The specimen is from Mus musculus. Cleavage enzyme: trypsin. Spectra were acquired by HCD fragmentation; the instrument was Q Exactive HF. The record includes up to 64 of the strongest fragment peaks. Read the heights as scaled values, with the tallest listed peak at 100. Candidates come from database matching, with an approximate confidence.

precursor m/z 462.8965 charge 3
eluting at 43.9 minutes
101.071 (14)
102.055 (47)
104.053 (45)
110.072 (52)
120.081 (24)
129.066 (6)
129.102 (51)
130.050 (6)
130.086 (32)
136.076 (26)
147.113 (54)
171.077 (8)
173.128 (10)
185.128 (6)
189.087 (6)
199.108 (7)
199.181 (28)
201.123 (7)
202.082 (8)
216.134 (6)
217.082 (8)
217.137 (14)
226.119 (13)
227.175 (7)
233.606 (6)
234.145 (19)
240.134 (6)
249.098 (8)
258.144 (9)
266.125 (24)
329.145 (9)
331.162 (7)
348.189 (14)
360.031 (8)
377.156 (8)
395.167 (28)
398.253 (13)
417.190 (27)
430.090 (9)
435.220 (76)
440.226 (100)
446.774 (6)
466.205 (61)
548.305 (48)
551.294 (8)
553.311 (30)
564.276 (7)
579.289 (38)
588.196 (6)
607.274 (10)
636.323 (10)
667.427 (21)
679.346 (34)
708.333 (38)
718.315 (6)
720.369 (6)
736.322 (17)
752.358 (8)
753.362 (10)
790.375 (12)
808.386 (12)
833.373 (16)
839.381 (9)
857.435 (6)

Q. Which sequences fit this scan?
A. HQEALEMISNSK, probability 99%

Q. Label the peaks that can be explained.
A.
- y4, 435.220
- b4, 466.205
- y1, 147.113
- imm(H), 110.072
- y1-18, 129.102
- y5, 548.305
- imm(E), 102.055
- imm(M), 104.053
- b6, 708.333
- b5, 579.289
- y6, 679.346
- y1-17, 130.086
- b3, 395.167
- b2, 266.125
- y2, 234.145
- imm(Q), 101.071
- y3, 348.189
- y7-18, 790.375
- y7, 808.386
- internal-IS-28, 173.128
- internal-QEA, 329.145
- b3-18, 377.156
- a5, 551.294
- internal-SN, 202.082
- b2-17, 249.098
- internal-IS, 201.123
- y3-17, 331.162
- y2-18, 216.134
- b4(2+), 233.606
- internal-AL, 185.128

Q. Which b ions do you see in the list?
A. b2, b3, b4, b5 and b6.